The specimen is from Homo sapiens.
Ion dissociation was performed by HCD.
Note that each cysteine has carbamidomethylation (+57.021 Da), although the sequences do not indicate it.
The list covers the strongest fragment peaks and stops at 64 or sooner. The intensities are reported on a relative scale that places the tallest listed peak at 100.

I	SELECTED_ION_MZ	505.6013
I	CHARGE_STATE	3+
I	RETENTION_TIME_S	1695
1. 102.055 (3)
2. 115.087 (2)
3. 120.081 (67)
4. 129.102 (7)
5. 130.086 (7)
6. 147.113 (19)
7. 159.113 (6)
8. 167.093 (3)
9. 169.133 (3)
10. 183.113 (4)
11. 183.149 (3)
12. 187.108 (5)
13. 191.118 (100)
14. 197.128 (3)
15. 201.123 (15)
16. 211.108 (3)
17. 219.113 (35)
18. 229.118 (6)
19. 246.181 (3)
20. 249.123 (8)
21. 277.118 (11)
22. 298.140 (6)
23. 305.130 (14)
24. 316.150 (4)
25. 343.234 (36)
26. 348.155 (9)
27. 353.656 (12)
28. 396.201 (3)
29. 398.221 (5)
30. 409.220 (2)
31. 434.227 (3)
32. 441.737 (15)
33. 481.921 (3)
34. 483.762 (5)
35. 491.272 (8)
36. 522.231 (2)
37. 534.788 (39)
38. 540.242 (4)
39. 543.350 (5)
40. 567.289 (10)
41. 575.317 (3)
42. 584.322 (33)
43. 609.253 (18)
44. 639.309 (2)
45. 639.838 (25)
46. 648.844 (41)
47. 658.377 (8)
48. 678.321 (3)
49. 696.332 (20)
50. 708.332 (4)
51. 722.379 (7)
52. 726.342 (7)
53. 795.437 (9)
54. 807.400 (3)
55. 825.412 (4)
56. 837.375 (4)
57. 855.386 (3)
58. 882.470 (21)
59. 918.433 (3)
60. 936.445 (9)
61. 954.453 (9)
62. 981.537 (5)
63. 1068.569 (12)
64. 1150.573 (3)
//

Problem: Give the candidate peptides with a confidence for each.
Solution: AFEVSVSHDTVPVK
ID confidence: almost certain, 99%

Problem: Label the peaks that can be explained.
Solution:
a2 191.12
immonium F 120.08
y12++ 648.84
y10++ 534.79
y3 343.23
b2 219.11
y11++ 584.32
y12-H2O++ 639.84
y8 882.47
y1 147.11
int. TV 201.12
y8++ 441.74
y10 1068.57
int. FE 277.12
b3 348.16
y7 795.44
y9++ 491.27
int. FE-CO 249.12
y6 658.38
y1-H2O 129.10
y13++ 722.38
y1-NH3 130.09
int. EVS-H2O 298.14
int. EV 229.12
int. VS-CO 159.11
y5 543.35
y7++ 398.22
int. VS 187.11
y9 981.54
int. TV-H2O 183.11
int. EVS 316.15
int. VP-CO 169.13
int. VP 197.13
y2 246.18
y13+++ 481.92
int. EV-H2O 211.11
immonium E 102.06
y11-H2O++ 575.32